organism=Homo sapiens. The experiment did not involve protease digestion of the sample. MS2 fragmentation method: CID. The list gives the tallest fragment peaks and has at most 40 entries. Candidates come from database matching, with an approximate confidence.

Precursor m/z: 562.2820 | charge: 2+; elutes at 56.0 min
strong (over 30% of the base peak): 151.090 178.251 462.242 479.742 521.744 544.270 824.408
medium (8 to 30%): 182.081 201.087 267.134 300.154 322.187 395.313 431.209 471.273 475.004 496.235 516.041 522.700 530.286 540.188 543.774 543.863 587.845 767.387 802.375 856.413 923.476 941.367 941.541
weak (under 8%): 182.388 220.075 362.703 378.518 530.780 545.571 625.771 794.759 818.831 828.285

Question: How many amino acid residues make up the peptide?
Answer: The peptide has 10 residues.

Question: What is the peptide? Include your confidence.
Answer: AEVGGM[+15.9949]QLRF
Assignment confidence: 99%
Runners-up: none

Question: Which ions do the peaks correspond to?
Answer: 201.087: b2, 300.154: b3, 322.187: y2, 462.242: y8²⁺, 479.742: b9²⁺, 530.286: precursor-CH4SO²⁺, 767.387: y6, 802.375: b8, 824.408: y7, 923.476: y8

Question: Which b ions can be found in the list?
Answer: b2, b3, b8 and b9.

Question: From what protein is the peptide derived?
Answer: Deoxyuridine 5'-triphosphate nucleotidohydrolase, mitochondrial (DUT, P33316), residues 107 to 116.

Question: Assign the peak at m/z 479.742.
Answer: m/z 479.742, ion b9²⁺, the first 9 residues (AEVGGMQLR), charge 2+.

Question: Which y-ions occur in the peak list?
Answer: y2, y6, y7 and y8.